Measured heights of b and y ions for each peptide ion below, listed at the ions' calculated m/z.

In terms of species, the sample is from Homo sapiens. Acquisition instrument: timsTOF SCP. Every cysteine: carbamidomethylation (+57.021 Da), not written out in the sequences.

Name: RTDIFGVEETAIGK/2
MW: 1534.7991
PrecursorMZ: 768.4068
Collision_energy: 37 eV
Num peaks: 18
204.134 70 y_2
317.218 71 y_3
373.183 100 b_3
388.255 51 y_4
486.267 45 b_4
489.303 84 y_5
618.346 75 y_6
633.336 67 b_5
690.357 68 b_6
747.388 67 y_7
789.425 59 b_7
903.478 36 y_9
918.468 29 b_8
1050.547 59 y_10
1148.558 8 b_10
1163.631 40 y_11
1219.595 70 b_11
1332.679 30 b_12

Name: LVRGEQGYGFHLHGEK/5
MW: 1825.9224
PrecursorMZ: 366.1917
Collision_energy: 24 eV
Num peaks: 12
333.177 54 y_3
342.195 52 b_6++
360.693 100 y_6++
369.261 70 b_3
434.227 57 y_7++
462.738 47 y_8++
470.236 67 y_4
544.270 81 y_9++
554.283 41 b_10++
555.325 50 b_5
583.320 56 y_5
720.379 61 y_6

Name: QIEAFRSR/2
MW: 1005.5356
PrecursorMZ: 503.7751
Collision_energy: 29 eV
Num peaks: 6
262.151 97 y_2
418.252 62 y_3
589.298 55 b_5
745.399 68 b_6
765.400 100 y_6
832.431 60 b_7

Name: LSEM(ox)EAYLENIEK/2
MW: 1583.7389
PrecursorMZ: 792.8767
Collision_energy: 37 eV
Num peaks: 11
389.239 84 y_3
477.201 65 b_4
503.282 77 y_4
632.325 100 y_5
677.281 31 b_6
745.409 48 y_6
840.344 78 b_7
908.472 87 y_7
979.509 52 y_8
1108.552 30 y_9
1255.588 31 y_10

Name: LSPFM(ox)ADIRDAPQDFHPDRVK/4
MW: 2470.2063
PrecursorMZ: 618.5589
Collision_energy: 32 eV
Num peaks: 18
402.282 39 y_3
449.748 56 y_7++
507.262 33 y_8++
517.309 36 y_4
592.280 20 b_5
614.362 100 y_5
619.817 40 y_10++
655.336 70 y_11++
751.421 36 y_6
778.344 36 b_7
787.369 73 b_14++
847.442 65 y_14++
898.489 24 y_7
904.956 34 y_15++
1013.516 24 y_8
1013.992 59 y_17++
1141.575 27 y_9
1238.628 24 y_10

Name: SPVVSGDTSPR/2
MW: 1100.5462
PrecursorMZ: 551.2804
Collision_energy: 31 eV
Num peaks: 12
272.172 32 y_2
284.160 88 b_3
383.229 37 b_4
460.251 54 y_4
575.278 26 y_5
632.300 35 y_6
719.332 100 y_7
743.357 20 b_8
818.400 45 y_8
830.389 34 b_9
917.469 27 y_9
927.442 9 b_10

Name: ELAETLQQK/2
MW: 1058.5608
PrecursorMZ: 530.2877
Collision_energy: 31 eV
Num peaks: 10
275.171 47 y_2
314.171 39 b_3
403.230 49 y_3
443.214 30 b_4
516.314 50 y_4
544.261 8 b_5
617.362 100 y_5
746.404 81 y_6
817.441 69 y_7
930.525 23 y_8